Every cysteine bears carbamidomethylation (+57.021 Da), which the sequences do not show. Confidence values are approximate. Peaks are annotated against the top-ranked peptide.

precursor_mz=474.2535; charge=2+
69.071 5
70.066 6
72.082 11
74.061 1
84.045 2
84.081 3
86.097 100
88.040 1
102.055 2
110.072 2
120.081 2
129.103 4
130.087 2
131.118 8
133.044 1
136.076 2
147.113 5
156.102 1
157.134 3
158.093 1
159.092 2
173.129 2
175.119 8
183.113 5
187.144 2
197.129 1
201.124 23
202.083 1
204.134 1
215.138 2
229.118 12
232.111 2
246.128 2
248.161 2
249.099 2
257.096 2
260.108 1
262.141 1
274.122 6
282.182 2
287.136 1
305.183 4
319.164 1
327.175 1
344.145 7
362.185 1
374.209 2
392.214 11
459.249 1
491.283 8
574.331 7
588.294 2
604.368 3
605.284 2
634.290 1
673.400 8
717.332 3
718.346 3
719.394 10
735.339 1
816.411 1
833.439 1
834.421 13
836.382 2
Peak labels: 147.113 is y1 +K | 248.161 is y2 +T | 305.183 is y3 +G | 392.214 is y4 +S | 491.283 is y5 +V | 604.368 is y6 +I | 719.394 is y7 +D | 834.421 is y8 +D | 229.118 is b2 +ID | 344.145 is b3 +D | 129.103 is y1-18 | 130.087 is y1-17 | 816.411 is y8-18 | 201.124 is a2 | 72.082 is imm V | 74.061 is imm T | 84.081 is imm K-17 | 86.097 is imm L/I | 88.040 is imm D
Peptide call: IDDIVSGTK [more likely than not]; LDDLVSTGK [less likely]
Observed mass: 946.492 Da

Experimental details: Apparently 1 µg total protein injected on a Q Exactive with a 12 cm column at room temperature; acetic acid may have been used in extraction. Proteins were proteolysed with trypsin. Frag. method: HCD.